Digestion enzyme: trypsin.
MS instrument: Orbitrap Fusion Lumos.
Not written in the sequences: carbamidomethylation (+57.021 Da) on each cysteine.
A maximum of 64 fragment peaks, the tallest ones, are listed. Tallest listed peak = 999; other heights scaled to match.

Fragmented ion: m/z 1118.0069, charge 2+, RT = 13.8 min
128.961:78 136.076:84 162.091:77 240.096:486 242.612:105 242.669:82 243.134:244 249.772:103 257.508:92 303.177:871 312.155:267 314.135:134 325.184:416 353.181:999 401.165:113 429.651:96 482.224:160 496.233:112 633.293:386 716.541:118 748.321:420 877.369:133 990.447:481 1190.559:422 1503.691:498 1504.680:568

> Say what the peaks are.
303.177 (y2 +QR); 633.293 (y5 +QSD); 748.321 (y6 +D); 877.369 (y7 +E); 990.447 (y8 +L); 1190.559 (y10 +SI); 1503.691 (y13 +PTD); 240.096 (b2 +(pyro)-QQ); 353.181 (b3 +I); 482.224 (b4 +E); 325.184 (a3); 243.134 (int. IE); 314.135 (int. PTD); 401.165 (int. PTDS); 136.076 (imm(Y))

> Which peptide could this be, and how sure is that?
(pyro)-QQIESYPTDSILEDQSDQR
Probability: 0.99

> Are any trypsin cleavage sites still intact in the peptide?
No missed cleavages.

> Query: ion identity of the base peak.
The ion b3 gives the peak at m/z 353.181; it corresponds to the first 3 residues (QQI), charge 1+.

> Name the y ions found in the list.
y2, y5, y6, y7, y8, y10 and y13.